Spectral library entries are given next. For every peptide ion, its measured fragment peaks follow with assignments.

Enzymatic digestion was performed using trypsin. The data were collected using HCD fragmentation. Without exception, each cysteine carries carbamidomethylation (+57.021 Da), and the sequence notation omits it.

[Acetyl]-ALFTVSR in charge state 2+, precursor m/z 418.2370
67.606 -> I=138 | 67.704 -> I=104 | 70.066 -> I=1059 | 71.086 -> I=1091 | 72.081 -> I=888 = imm(V)
84.081 -> I=408 | 85.102 -> I=654 | 86.061 -> I=346 = a1 | 86.097 -> I=10000 = imm(L/I) | 96.953 -> I=141
110.072 -> I=354 | 112.087 -> I=260 = imm(R-NH3) | 114.055 -> I=280 = b1 | 115.087 -> I=139 | 116.071 -> I=214
120.081 -> I=4580 = imm(F) | 129.102 -> I=500 | 130.062 -> I=137 | 130.086 -> I=140 | 136.076 -> I=145
139.087 -> I=135 | 147.113 -> I=323 | 149.023 -> I=1338 | 156.077 -> I=170 | 157.097 -> I=147
158.093 -> I=316 = y1-NH3 | 159.093 -> I=117 | 167.081 -> I=119 | 173.128 -> I=467 = internal-TV-CO | 175.119 -> I=1328 = y1
176.107 -> I=156 | 185.093 -> I=160 | 187.108 -> I=103 = internal-VS | 201.124 -> I=170 = internal-TV | 216.134 -> I=225
221.128 -> I=267 = internal-FT-CO | 227.116 -> I=104 | 227.139 -> I=651 = b2 | 231.112 -> I=306 = internal-FT-H2O | 233.165 -> I=627 = internal-LF-CO
234.145 -> I=599 | 245.124 -> I=868 = y2-NH3 | 249.124 -> I=291 = internal-FT | 254.113 -> I=181 | 261.159 -> I=193 = internal-LF
262.151 -> I=459 = y2 | 321.177 -> I=371 | 330.182 -> I=149 | 344.195 -> I=216 = y3-NH3 | 361.220 -> I=669 = y3
400.220 -> I=164 | 444.255 -> I=140 = y4-H2O | 462.267 -> I=1931 = y4 | 472.251 -> I=142 | 591.322 -> I=582 = y5-H2O
609.336 -> I=1375 = y5
Reliability: 99%

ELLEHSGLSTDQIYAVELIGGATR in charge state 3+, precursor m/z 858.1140
183.113 -> I=1613 = internal-LS-H2O | 183.149 -> I=1888 | 185.091 -> I=1058 | 185.128 -> I=2581 | 185.165 -> I=2150
186.087 -> I=1343 = internal-GGA | 187.144 -> I=2678 | 195.076 -> I=1111 | 197.129 -> I=2581 | 199.180 -> I=1647 = internal-LL-CO
200.139 -> I=1273 | 201.124 -> I=2732 = internal-LS | 207.112 -> I=3347 = internal-YA-CO | 211.144 -> I=1272 | 212.103 -> I=1866
213.086 -> I=1031 | 213.160 -> I=1198 | 215.139 -> I=4692 = a2 | 216.098 -> I=1041 = internal-DQ-CO | 217.082 -> I=1373 = internal-TD
226.118 -> I=2245 | 227.102 -> I=1085 | 227.174 -> I=1187 = internal-LL | 228.135 -> I=2084 = internal-IGG | 229.117 -> I=2499 = internal-VE
233.164 -> I=1306 | 235.106 -> I=4407 = internal-YA | 240.134 -> I=1395 | 242.150 -> I=1204 = internal-QI | 243.132 -> I=3718 = b2
244.092 -> I=2957 = internal-DQ | 244.165 -> I=1520 | 259.139 -> I=1508 = y2-NH3 | 276.167 -> I=1104 = y2 | 277.118 -> I=1081
300.155 -> I=1860 = internal-AVE | 312.157 -> I=1166 | 334.177 -> I=1222 = internal-YAV | 343.162 -> I=1223 | 345.140 -> I=1167 = internal-TDQ
357.177 -> I=1131 = internal-DQI | 387.196 -> I=1050 = y4-NH3 | 404.226 -> I=3188 = y4 | 461.246 -> I=10000 = y5 | 574.333 -> I=5366 = y6
622.317 -> I=1277 = b5 | 655.816 -> I=1456 = b12^2+ | 687.416 -> I=5264 = y7 | 748.365 -> I=1467 = b7-H2O | 816.459 -> I=5830 = y8
861.443 -> I=1628 = b8-H2O | 879.466 -> I=1882 = b8 | 880.458 -> I=1187 | 915.526 -> I=4590 = y9 | 930.464 -> I=1230
948.480 -> I=1322 = b9-H2O | 986.563 -> I=4868 = y10 | 1126.582 -> I=1063 | 1149.626 -> I=5381 = y11 | 1151.621 -> I=1208
1182.572 -> I=2454 = b11 | 1292.605 -> I=1044 = b12-H2O | 1310.613 -> I=4146 = b12 | 1423.692 -> I=1530 = b13
Reliability: 99%

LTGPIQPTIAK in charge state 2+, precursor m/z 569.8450
84.045 -> I=900 = imm(Q-NH3) | 84.082 -> I=1746 = imm(K-NH3) | 86.097 -> I=10000 = imm(L/I) | 87.056 -> I=252 | 96.956 -> I=306
101.072 -> I=787 = imm(Q) | 102.056 -> I=406 | 110.072 -> I=349 | 116.071 -> I=203 | 120.081 -> I=732
125.108 -> I=673 | 127.087 -> I=2527 = internal-GP-CO | 129.066 -> I=292 | 129.103 -> I=1802 = y1-H2O | 130.087 -> I=879 = y1-NH3
136.076 -> I=521 | 142.123 -> I=1938 | 147.113 -> I=1415 = y1 | 152.107 -> I=933 | 155.082 -> I=3618 = internal-GP
169.061 -> I=341 | 169.134 -> I=607 | 171.113 -> I=289 = internal-PT-CO | 175.119 -> I=238 | 181.097 -> I=731 = internal-PT-H2O
183.150 -> I=2452 = internal-PI-CO | 186.088 -> I=416 | 187.144 -> I=2622 = a2 | 193.098 -> I=364 | 197.129 -> I=1115 = b2-H2O
199.108 -> I=704 = internal-PT | 199.180 -> I=280 | 200.140 -> I=293 = y2-H2O | 201.124 -> I=333 = y2-NH3 | 211.144 -> I=849 = internal-PI
215.140 -> I=1090 = b2 | 218.150 -> I=1577 = y2 | 227.176 -> I=338 | 240.171 -> I=835 | 254.150 -> I=642 = b3-H2O
256.129 -> I=235 = internal-TGP | 268.166 -> I=851 = internal-GPI | 285.193 -> I=353 | 294.181 -> I=681 = internal-PTI-H2O | 309.157 -> I=333
312.192 -> I=695 = internal-PTI | 331.235 -> I=622 = y3 | 339.202 -> I=1037 = internal-PIQ | 341.218 -> I=447 | 351.204 -> I=340 = b4-H2O
383.232 -> I=547 = internal-PTIA | 395.229 -> I=384 | 396.225 -> I=417 = internal-GPIQ | 422.235 -> I=230 | 423.224 -> I=352
432.280 -> I=275 = y4 | 434.270 -> I=529 = y8^2+ | 529.336 -> I=3999 = y5 | 639.383 -> I=1019 = y6-H2O | 640.370 -> I=1854 = y6-NH3
657.397 -> I=527 = y6 | 770.485 -> I=654 = y7 | 867.524 -> I=219 = y8 | 924.556 -> I=447 = y9
Reliability: 99%